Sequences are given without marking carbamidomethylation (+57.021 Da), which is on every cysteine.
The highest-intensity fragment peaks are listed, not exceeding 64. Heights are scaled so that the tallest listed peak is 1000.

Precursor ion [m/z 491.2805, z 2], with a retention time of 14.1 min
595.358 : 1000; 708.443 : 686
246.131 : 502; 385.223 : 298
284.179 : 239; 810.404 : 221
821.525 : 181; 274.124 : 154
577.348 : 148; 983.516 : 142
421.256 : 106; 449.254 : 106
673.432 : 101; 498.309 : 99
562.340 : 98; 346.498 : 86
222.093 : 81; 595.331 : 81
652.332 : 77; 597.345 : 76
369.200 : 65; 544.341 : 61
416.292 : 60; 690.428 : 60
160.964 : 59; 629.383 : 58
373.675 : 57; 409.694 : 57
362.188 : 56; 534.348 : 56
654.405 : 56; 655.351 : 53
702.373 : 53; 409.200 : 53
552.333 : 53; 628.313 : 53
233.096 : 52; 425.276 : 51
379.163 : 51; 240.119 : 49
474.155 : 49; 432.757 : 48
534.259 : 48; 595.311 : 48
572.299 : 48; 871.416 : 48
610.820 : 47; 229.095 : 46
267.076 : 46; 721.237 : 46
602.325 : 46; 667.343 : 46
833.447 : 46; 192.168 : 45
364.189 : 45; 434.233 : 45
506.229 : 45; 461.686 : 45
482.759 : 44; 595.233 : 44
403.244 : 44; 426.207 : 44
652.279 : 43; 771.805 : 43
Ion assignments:
- a2+, 246.131
- b2+, 274.124
- b3-H2O+, 369.200
- y3+, 385.223
- internal LPLT, 425.276
- internal PLTH, 449.254
- y4+, 498.309
- y5-H2O+, 577.348
- y5+, 595.358
- b5+, 597.345
- y6-H2O+, 690.428
- y6+, 708.443
- y7+, 821.525
Top hit: CILPLTHK - 99%
Calculated mass: 980.5477 Da
Precursor error: -1.3 ppm
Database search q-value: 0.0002
Protein's organism: Plasmodium berghei
Precursor neutral mass: 980.546 Da
Residues the ladder does not order: T6-K8

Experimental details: The sample was digested using trypsin. Instrument used: timsTOF Pro.